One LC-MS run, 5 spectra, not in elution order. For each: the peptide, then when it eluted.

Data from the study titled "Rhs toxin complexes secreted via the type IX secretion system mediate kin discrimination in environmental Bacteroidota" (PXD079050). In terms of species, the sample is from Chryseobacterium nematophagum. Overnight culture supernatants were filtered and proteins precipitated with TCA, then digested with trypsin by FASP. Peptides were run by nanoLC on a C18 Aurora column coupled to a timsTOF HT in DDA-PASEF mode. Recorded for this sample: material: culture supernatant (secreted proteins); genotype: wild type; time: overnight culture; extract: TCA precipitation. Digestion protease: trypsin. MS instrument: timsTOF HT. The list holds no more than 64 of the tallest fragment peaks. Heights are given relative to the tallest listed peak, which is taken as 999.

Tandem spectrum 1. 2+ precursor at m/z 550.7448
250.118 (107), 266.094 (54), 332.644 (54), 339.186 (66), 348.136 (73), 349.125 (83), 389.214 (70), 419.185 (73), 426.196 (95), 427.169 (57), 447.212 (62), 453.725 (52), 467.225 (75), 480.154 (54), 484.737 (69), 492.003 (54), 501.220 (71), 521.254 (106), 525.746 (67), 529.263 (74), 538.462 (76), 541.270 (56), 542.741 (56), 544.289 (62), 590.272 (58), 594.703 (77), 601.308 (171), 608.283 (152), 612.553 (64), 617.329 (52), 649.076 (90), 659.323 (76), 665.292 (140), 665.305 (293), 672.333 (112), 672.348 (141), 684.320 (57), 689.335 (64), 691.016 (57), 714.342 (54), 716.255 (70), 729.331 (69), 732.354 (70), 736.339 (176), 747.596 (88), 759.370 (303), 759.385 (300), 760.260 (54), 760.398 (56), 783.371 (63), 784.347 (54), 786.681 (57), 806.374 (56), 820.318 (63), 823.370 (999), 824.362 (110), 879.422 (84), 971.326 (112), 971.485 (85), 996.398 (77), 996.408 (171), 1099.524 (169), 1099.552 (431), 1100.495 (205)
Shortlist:
- NYSAGSM[Oxidation]AQR: 0.99
Peak assignments:
250.118	a2
521.254	y4
590.272	y5-H2O
601.308	y6-CH4SO
608.283	y5
665.305	y6
672.348	y7-CH4SO
736.339	y7
759.370	y8-CH4SO
823.370	y8
Recorded at 16.6 min

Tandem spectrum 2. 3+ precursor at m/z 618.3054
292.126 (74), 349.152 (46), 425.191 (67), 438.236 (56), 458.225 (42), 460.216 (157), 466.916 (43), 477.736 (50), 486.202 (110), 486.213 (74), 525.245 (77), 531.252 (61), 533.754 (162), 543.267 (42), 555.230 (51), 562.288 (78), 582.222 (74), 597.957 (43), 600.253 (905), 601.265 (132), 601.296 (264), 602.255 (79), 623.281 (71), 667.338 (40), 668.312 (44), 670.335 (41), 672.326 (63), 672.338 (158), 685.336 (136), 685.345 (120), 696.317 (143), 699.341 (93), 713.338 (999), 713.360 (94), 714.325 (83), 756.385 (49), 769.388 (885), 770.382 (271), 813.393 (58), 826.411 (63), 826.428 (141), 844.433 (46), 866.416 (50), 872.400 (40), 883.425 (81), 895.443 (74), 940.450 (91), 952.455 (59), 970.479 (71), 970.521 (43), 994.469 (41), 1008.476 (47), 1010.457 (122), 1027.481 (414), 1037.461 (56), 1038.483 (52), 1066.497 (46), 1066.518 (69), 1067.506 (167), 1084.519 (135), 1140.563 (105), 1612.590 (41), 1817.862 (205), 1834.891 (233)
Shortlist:
- HQGYNILSGNPAYQYK: 0.99
Peak assignments:
349.152	int QGY
438.236	y3
460.216	int PAYQ
486.213	b4
533.754	b10-H2O^2
600.253	b5
601.296	y4
623.281	int PAYQY
672.338	y5
685.345	a6
696.317	b6-NH3
699.341	b13-H2O^2
713.338	b6
769.388	y6
826.428	b7
866.416	y7-NH3
883.425	y7
895.443	b8-H2O
940.450	y8
952.455	b9-H2O
970.479	b9
1010.457	y9-NH3
1027.481	y9
1066.497	b10-H2O
1067.506	b10-NH3
1084.519	b10
1140.563	y10
Recorded at 32.5 min

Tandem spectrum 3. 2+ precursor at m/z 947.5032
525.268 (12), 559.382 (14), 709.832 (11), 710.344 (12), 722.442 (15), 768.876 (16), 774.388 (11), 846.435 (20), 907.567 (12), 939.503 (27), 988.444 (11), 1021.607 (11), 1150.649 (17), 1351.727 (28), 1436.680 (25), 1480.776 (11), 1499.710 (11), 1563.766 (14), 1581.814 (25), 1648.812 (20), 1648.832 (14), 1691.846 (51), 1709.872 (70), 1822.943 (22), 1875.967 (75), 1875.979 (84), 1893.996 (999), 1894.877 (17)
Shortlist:
- AIQTENSENGKYTVIVK: 0.99
Peak assignments:
525.268	b5-H2O
559.382	y5
709.832	b13-H2O^2
722.442	y6
846.435	y15-H2O^2
907.567	y8
1021.607	y9
1150.649	y10
1351.727	y12
1436.680	b13
1480.776	y13
1581.814	y14
1648.812	b15
1691.846	y15-H2O
1709.872	y15
1822.943	y16
1893.996	precursor
Recorded at 27.7 min

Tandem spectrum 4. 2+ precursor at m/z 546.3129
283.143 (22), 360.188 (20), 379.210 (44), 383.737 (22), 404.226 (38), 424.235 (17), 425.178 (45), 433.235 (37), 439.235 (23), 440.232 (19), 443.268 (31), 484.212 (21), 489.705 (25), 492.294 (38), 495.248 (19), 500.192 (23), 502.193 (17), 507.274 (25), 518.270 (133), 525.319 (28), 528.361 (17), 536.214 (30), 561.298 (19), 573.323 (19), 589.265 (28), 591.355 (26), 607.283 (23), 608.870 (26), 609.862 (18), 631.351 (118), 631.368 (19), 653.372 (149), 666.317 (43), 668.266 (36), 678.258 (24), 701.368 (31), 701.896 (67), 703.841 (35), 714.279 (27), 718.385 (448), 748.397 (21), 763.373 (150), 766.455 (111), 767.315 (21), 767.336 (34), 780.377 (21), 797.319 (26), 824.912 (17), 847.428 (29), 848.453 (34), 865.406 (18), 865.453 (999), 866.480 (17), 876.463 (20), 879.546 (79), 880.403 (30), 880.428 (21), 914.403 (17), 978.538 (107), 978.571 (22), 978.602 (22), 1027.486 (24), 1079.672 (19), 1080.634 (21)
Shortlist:
- ILFSINSAAR: 0.99
Peak assignments:
404.226	y4
433.235	y8^2
443.268	b4-H2O
518.270	y5
631.351	y6
718.385	y7
865.453	y8
978.538	y9
Recorded at 40.3 min

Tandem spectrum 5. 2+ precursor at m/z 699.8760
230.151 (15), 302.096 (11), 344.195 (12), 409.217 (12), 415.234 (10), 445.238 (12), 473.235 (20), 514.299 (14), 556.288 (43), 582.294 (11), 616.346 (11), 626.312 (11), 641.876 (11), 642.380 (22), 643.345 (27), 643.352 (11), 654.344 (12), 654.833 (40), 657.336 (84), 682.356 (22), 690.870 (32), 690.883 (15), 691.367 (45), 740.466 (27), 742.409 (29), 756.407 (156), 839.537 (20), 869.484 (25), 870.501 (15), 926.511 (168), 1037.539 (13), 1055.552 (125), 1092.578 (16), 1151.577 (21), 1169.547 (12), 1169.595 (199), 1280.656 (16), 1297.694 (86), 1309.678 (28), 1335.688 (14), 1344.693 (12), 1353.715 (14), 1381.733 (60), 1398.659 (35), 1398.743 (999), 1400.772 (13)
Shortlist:
- TKNEGIVTFFSR: 0.99
Peak assignments:
230.151	b2
344.195	b3
409.217	y3
445.238	a4
473.235	b4
556.288	y4
626.312	b6-NH3
643.345	b6
657.336	y5
690.870	precursor-H2O^2
691.367	precursor-NH3^2
742.409	b7
756.407	y6
869.484	y7
926.511	y8
1037.539	y9-H2O
1055.552	y9
1151.577	y10-H2O
1169.595	y10
1280.656	y11-NH3
1297.694	y11
1398.743	precursor
Recorded at 38.9 min